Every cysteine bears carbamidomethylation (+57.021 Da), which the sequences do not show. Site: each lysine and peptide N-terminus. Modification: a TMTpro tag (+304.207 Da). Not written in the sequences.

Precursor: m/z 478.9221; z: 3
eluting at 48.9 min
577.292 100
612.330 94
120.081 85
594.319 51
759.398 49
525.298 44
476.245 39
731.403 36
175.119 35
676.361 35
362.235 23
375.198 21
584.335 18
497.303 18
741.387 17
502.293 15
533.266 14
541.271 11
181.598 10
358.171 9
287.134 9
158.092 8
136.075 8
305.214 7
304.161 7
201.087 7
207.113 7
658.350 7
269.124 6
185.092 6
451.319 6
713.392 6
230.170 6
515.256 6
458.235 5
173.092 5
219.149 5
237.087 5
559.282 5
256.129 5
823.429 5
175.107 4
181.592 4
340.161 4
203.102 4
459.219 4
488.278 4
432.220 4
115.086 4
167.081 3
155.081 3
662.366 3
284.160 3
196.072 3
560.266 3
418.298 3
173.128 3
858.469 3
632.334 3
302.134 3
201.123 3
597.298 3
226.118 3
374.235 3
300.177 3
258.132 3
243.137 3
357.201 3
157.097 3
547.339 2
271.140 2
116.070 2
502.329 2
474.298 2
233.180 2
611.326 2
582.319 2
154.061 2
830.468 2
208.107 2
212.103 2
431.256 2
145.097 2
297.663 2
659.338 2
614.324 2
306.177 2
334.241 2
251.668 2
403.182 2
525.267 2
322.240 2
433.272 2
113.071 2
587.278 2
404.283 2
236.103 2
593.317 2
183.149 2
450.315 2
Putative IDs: {"GYSFVTTAER": "almost certain"}
Formula: C58[13C]7H100N14[15N]2O20
Monoisotopic mass: 1433.7475 Da
Share of listed intensity explained: 79%
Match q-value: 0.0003
Observed mass: 1433.744 Da
Order not shown by the fragments: none
Peak identities: 175.12 (y1), 304.16 (y2), 375.20 (y3), 476.25 (y4), 577.29 (y5), 676.36 (y6), 823.43 (y7), 362.24 (b1), 525.30 (b2), 612.33 (b3), 759.40 (b4), 858.47 (b5), 158.09 (y1-NH3), 287.13 (y2-NH3), 358.17 (y3-NH3), 458.24 (y4-H2O), 459.22 (y4-NH3), 559.28 (y5-H2O), 560.27 (y5-NH3), 658.35 (y6-H2O), 659.34 (y6-NH3), 594.32 (b3-H2O), 741.39 (b4-H2O), 334.24 (a1), 497.30 (a2), 584.34 (a3), 731.40 (a4), 830.47 (a5), 145.10 (int TA-CO), 155.08 (int TA-H2O), 173.09 (int TA), 173.13 (int VT-CO), 175.11 (int TT-CO), 185.09 (int TT-H2O), 201.09 (int AE), 201.12 (int VT), 203.10 (int TT), 302.13 (int TAE), 403.18 (int TTAE), 120.08 (immonium F), 136.08 (immonium Y), 305.21 (whole tag)

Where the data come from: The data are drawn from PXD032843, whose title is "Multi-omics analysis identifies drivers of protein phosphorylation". Species: Mus musculus. Recorded for this sample: strain: Collaborative Cross strains (mixed in multiplex); material: heart; treatment: fasted 6 hours; extract: Fe-NTA phosphopeptide enrichment; multiplexed samples: male and female mice of 58 Collaborative Cross strains plus pooled reference. Digestion protease: trypsin. Fragmentation was carried out by HCD.